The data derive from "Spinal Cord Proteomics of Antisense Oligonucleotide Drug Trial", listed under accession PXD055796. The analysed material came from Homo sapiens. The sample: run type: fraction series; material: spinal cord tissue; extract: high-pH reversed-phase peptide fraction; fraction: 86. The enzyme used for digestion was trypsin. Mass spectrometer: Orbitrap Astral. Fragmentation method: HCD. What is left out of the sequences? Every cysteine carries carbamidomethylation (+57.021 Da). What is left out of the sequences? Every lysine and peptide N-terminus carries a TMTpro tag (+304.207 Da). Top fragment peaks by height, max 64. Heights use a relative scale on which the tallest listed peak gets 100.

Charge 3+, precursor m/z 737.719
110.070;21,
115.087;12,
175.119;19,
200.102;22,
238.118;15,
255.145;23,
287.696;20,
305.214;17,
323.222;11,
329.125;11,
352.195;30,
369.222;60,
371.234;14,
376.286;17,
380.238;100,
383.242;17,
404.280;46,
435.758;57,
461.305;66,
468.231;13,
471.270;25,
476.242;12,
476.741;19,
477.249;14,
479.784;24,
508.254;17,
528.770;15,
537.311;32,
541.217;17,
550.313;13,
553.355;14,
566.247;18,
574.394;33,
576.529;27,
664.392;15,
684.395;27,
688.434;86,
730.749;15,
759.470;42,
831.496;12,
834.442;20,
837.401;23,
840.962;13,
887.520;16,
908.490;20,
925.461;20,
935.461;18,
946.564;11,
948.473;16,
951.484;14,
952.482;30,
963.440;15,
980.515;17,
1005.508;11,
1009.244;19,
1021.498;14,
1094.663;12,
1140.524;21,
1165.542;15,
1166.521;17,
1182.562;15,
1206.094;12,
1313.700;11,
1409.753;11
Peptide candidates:
1. VGLNAQAACAPR[Deamidated]CPAPPR 90%
Bonds covered: 11 of 17 | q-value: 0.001 | Protein match: Nestin (NES, P48681) | Residues: 149-166 | Taxon: Homo sapiens | Residues whose order the peaks leave open: C9-A10, P11-C13, P14-A15
Fragment ions:
688.43	b4
461.31	b2
369.22	y3
404.28	b1
759.47	b5
574.39	b3
537.31	y5
352.20	y3-NH3
255.15	y2-NH3
837.40	y7-NH3
175.12	y1
305.21	tag ion
376.29	a1
887.52	b6
1165.54	y10-NH3
1182.56	y10
951.48	y8
476.24	y8^2
1005.51	y9-NH3
329.13	internal CAP